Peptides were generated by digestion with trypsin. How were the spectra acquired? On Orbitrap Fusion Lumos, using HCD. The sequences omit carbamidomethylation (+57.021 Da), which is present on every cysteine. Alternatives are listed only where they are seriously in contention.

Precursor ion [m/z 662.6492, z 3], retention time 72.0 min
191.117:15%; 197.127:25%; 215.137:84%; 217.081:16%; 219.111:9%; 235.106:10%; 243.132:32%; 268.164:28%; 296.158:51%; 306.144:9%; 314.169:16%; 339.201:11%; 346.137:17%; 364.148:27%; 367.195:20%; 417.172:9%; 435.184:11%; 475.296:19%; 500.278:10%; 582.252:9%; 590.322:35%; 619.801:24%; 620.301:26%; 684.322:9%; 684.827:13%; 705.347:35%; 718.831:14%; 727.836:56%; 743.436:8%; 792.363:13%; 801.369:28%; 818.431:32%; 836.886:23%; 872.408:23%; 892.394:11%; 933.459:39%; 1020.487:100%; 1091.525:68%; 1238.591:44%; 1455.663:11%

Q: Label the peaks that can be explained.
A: 475.296 -> y_4, 590.322 -> y_5 +D, 705.347 -> y_6 +D, 818.431 -> y_7 +L, 933.459 -> y_8 +D, 1020.487 -> y_9 +S, 1091.525 -> y_10 +A, 1238.591 -> y_11 +F, 619.801 -> y_11++, 684.322 -> y_12++ +Q[Deamidated], 727.836 -> y_13++ +S, 801.369 -> y_14++ +F, 836.886 -> y_15++ +A, 872.408 -> y_16++ +A, 243.132 -> b_2 +EL, 314.169 -> b_3 +A, 718.831 -> y_13-H2O++, 792.363 -> y_14-H2O++, 296.158 -> b_3-H2O, 367.195 -> b_4-H2O, 215.137 -> a_2, 191.117 -> int. AF-CO, 217.081 -> int. SQ[Deamidated], 219.111 -> int. AF, 235.106 -> int. FS, 306.144 -> int. AFS, 346.137 -> int. FSQ[Deamidated]-H2O, 364.148 -> int. FSQ[Deamidated], 435.184 -> int. AFSQ[Deamidated], 620.301 -> y_11++ isotope, 684.827 -> y_12++ isotope

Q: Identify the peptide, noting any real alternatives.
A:
  ELAAFSQ[Deamidated]FASDLDDATRK (confidence 99%)

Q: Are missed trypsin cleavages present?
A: Missed cleavages: 1; C-terminal to R17.

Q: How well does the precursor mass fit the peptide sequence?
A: Calculated m/z 662.6532 implies an error of -6.1 ppm.